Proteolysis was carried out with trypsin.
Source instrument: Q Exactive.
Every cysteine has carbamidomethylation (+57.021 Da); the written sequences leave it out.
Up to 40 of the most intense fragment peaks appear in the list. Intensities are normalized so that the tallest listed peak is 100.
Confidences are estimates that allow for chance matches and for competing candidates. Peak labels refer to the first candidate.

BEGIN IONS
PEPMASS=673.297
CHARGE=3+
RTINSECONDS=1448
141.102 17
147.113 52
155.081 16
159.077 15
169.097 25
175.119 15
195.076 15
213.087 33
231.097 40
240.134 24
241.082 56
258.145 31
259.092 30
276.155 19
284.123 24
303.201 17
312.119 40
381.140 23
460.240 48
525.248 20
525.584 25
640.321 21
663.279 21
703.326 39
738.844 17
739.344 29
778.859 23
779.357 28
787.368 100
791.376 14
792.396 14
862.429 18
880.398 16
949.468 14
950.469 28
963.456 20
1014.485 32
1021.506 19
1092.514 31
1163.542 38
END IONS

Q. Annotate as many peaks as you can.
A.
y1 +K 147.11
y2 +E 276.16
y5 +EEE 663.28
y6 +K 791.38
y8 +TA 963.46
y9 +E 1092.51
y10 +A 1163.54
y12^2 +NQ 703.33
y13^2 +A 738.84
y14^2 +P 787.37
y16^2 +AD 880.40
b2 +EE 259.09
y2-H2O 258.15
y14-NH3^2 778.86
b2-H2O 241.08
b3-H2O 312.12
a2 231.10
internal PA-CO 141.10
internal PA 169.10
internal DP 213.09
internal ADP 284.12
y13^2 isotope 739.34
y14-NH3^2 isotope 779.36

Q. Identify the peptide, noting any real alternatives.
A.
  EEADPANQAETAKEEEEK (very high, 99%)

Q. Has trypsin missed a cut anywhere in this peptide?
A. Cleavage was missed after K13, for a total of 1.

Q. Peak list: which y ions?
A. y1, y2, y5, y6, y8, y9, y10, y12, y13, y14 and y16.